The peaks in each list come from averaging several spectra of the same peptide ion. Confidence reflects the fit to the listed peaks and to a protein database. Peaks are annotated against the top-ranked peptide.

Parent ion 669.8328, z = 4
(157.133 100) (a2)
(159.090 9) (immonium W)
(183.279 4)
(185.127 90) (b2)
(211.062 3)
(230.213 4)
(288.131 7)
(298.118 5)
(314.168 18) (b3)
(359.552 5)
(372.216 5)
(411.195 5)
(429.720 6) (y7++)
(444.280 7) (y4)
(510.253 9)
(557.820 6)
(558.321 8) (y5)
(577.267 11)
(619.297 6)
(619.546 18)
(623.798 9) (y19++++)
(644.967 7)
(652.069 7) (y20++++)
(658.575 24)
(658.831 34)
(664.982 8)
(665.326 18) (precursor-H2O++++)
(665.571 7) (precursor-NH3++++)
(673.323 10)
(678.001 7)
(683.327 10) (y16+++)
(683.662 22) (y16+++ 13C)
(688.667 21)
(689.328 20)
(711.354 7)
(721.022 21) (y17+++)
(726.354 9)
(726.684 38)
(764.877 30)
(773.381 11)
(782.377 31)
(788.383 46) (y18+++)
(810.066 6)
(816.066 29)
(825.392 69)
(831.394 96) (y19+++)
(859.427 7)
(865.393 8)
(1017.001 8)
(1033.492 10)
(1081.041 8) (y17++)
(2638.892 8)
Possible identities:
* ALEW[Oxidation]LADIWWDDK[Oxidation]K[Oxidation]HYNPSLK (low)
* ALEWLADIW[Oxidation]WDDK[Oxidation]K[Oxidation]HYNPSLK (very low)
* ALEWLADIWW[Oxidation]DDK[Oxidation]K[Oxidation]HYNPSLK (very low)
Positional isomers that this scan does not fully resolve.

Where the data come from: Fragmentation by HCD.